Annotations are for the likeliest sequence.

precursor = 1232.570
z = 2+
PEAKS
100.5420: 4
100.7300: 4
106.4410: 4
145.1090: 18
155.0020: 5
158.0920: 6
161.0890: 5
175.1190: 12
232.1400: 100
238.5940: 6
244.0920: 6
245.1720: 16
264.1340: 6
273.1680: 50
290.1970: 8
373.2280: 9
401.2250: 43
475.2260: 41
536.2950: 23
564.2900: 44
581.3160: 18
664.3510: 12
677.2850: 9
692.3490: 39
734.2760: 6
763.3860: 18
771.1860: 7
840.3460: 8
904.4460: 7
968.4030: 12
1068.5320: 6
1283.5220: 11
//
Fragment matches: 145.11 = tag ion, 158.09 = y1-NH3, 175.12 = y1, 232.14 = y2, 244.09 = int. DQ, 245.17 = a1, 273.17 = b1, 373.23 = a2, 401.23 = b2, 475.23 = y4, 536.30 = a3, 564.29 = b3, 664.35 = a4, 677.29 = y6, 692.35 = b4, 763.39 = b5, 840.35 = y7, 968.40 = y8, 1068.53 = b8, 1283.52 = y10
Leading candidate: [iTRAQ4plex]-QQYQATGFLWEQYSDQDGR
Confidence: 0.99
Also possible: none in contention
Modifications: an iTRAQ 4-plex tag on the N-terminus
Monoisotopic mass: 2463.1213 Da
Backbone bonds with an ion: 13 of 18
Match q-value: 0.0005
Protein match: Mannosyl-oligosaccharide glucosidase (Mogs, Q80UM7)
Order taken from the database: T6-F8, W10-E11, S14-D15, Q16-D17

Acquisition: Source organism: Mus musculus. Experimental condition: material: sperm; itraq mix: Cmtm4 knockout and wild type. Peptides were generated by digestion with trypsin. Data acquired on Q Exactive.